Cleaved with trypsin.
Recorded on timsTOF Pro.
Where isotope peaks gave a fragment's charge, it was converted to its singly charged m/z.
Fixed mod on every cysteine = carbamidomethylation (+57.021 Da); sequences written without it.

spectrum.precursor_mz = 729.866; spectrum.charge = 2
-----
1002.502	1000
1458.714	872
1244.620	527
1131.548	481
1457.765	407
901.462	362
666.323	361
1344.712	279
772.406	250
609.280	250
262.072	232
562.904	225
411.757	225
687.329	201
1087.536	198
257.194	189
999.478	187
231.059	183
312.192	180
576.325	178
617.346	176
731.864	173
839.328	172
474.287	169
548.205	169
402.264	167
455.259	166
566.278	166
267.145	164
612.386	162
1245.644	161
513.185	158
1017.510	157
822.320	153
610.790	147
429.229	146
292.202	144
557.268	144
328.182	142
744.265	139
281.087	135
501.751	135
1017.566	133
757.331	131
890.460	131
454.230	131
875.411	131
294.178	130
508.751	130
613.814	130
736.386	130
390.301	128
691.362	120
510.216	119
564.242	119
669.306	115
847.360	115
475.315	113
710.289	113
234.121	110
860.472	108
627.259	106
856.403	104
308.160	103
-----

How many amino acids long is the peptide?
Its length is 12 residues.

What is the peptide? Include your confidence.
DVLETECHSLKK, 99%

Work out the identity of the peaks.
1002.502 is y8, 1244.620 is y10, 1131.548 is y9, 901.462 is y7, 772.406 is y6, 687.329 is b6, 566.278 is y9²⁺, 612.386 is y5, 557.268 is y9-H2O²⁺, 328.182 is b3, 501.751 is y8²⁺, 613.814 is y10-H2O²⁺, 669.306 is b6-H2O, 847.360 is b7, 475.315 is y4